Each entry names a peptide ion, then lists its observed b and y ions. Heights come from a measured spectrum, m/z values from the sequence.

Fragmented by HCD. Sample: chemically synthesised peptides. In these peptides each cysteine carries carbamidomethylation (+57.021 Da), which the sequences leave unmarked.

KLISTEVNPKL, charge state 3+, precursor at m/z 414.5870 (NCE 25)
- 885.5040 (5) b8
- 800.4512 (2) y7
- 771.4611 (20) b7
- 699.4036 (21) y6
- 672.3926 (100) b6
- 570.3610 (52) y5
- 543.3501 (26) b5
- 471.2926 (77) y4
- 442.3024 (11) b4
- 357.2496 (88) y3
- 355.2704 (21) b3
- 285.6841 (10) y5++
- 260.1969 (25) y2
- 242.1863 (4) b2
- 236.1499 (4) y4++
- 179.1284 (4) y3++
- 132.1019 (8) y1

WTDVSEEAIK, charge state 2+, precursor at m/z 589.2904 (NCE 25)
- 991.4942 (46) y9
- 918.3840 (1) b8
- 890.4465 (100) y8
- 775.4196 (22) y7
- 676.3512 (58) y6
- 502.2296 (7) b4
- 460.2766 (14) y4
- 403.1612 (19) b3
- 388.2134 (1) y7++
- 331.2340 (13) y3
- 288.1343 (56) b2
- 260.1969 (11) y2
- 147.1128 (28) y1

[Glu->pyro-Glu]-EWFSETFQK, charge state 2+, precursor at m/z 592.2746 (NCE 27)
- 886.4305 (36) y7
- 739.3621 (100) y6
- 652.3301 (35) y5
- 532.2191 (11) b4
- 523.2875 (45) y4
- 445.1870 (19) b3
- 443.7189 (34) y7++
- 422.2398 (22) y3
- 298.1186 (30) b2
- 275.1714 (10) y2
- 147.1128 (36) y1

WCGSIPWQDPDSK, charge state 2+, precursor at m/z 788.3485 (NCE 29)
- 1389.6104 (3) y12
- 1229.5797 (23) y11
- 1172.5582 (3) y10
- 1085.5262 (7) y9
- 972.4421 (100) y8
- 875.3893 (5) y7
- 689.3101 (8) y6
- 604.2548 (4) b5
- 561.2515 (10) y5
- 491.1707 (9) b4
- 486.7247 (4) y8++
- 446.2245 (37) y4
- 404.1387 (5) b3
- 347.1172 (20) b2
- 234.1448 (11) y2

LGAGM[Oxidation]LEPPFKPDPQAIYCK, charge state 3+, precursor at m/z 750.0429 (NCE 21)
- 1091.5190 (8) y9
- 1003.9894 (17) y17++
- 901.9609 (25) y15++
- 879.4393 (17) y7
- 845.4189 (17) y14++
- 780.8976 (100) y13++
- 688.3334 (25) b7
- 685.3447 (17) b13++

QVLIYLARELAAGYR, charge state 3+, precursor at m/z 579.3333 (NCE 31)
- 804.4670 (5) y14++
- 779.4046 (2) y7
- 754.9328 (79) y13++
- 699.9088 (2) b13++
- 698.3908 (42) y12++
- 650.3621 (2) y6
- 641.8488 (100) y11++
- 560.3171 (28) y10++
- 537.2780 (6) y5
- 503.7751 (12) y9++
- 468.2565 (2) y8++
- 466.2408 (4) y4
- 395.2037 (2) y3
- 341.2183 (4) b3
- 228.1343 (11) b2
- 175.1190 (3) y1

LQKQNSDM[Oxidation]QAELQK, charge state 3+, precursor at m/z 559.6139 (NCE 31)
- 1179.5310 (10) y10
- 978.4561 (7) y8
- 863.4291 (10) y7
- 782.3752 (31) y13++
- 718.3459 (100) y12++
- 716.3937 (35) y6
- 699.3784 (22) b6
- 654.2985 (7) y11++
- 645.2932 (8) b11++
- 588.3351 (63) y5
- 517.2980 (36) y4
- 489.7317 (7) y8++
- 481.2240 (9) b8++
- 432.2182 (9) y7++
- 407.7063 (14) b7++
- 388.2554 (28) y3
- 275.1714 (22) y2
- 242.1499 (51) b2
- 147.1128 (73) y1

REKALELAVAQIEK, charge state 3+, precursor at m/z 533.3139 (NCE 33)
- 1209.6949 (3) b11
- 1000.5673 (9) y9
- 911.5309 (11) b8
- 871.5247 (29) y8
- 840.4938 (10) b7
- 758.4407 (94) y7
- 727.4097 (60) b6
- 726.4145 (4) b13++
- 687.4036 (94) y6
- 656.8954 (5) y12++
- 605.3511 (8) b11++
- 598.3671 (35) b5
- 588.3351 (100) y5
- 557.3293 (6) y10++
- 541.3218 (10) b10++
- 517.2980 (22) y4
- 505.8033 (14) b9++
- 485.2831 (41) b4
- 456.2691 (23) b8++
- 436.2660 (4) y8++
- 420.7505 (25) b7++
- 414.2459 (26) b3
- 389.2395 (35) y3
- 364.2085 (34) b6++
- 299.6872 (13) b5++
- 286.1510 (12) b2
- 276.1554 (34) y2
- 259.1526 (6) y4++
- 147.1128 (77) y1

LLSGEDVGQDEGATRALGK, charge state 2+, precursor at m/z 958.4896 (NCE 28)
- 1712.8450 (5) b17
- 1689.8038 (9) y17
- 1602.7719 (3) y16
- 1599.7609 (2) b16
- 1545.7504 (1) y15
- 1528.7238 (4) b15
- 1416.7078 (12) y14
- 1301.6808 (25) y13
- 1271.5750 (2) b13
- 1202.6124 (61) y12
- 1145.5909 (9) y11
- 1143.5165 (3) b11
- 1017.5323 (18) y10
- 1014.4738 (15) b10
- 902.5054 (35) y9
- 901.9476 (20) y18++
- 899.4469 (2) b9
- 885.4368 (5) b18++
- 856.9261 (7) b17++
- 845.4056 (100) y17++
- 801.8895 (28) y16++
- 800.3841 (10) b16++
- 773.4628 (17) y8
- 771.3883 (5) b8
- 764.8655 (2) b15++
- 716.4413 (2) y7
- 714.3668 (13) b7
- 708.8575 (11) y14++
- 651.3441 (16) y13++
- 645.4042 (10) y6
- 615.2985 (22) b6
- 601.8098 (2) y12++
- 573.2991 (1) y11++
- 544.3566 (5) y5
- 500.2715 (5) b5
- 388.2554 (6) y4
- 317.2183 (6) y3
- 314.2074 (6) b3
- 227.1754 (13) b2
- 204.1343 (15) y2
- 147.1128 (2) y1

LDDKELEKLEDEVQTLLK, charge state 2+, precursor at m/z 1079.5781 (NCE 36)
- 1444.7893 (21) y12
- 1328.6580 (18) b11
- 1315.7467 (29) y11
- 1213.6311 (19) b10
- 1187.6519 (29) y10
- 1084.5885 (18) b9
- 1074.5677 (28) y9
- 971.5044 (17) b8
- 945.5251 (17) y8
- 843.4094 (58) b7
- 842.9174 (13) b14++
- 729.3539 (13) b12++
- 714.3668 (62) b6
- 664.8326 (14) b11++
- 601.2828 (100) b5
- 474.3286 (31) y4
- 472.2402 (20) b4
- 373.2809 (22) y3
- 344.1452 (42) b3
- 260.1969 (60) y2
- 229.1183 (26) b2
- 147.1128 (44) y1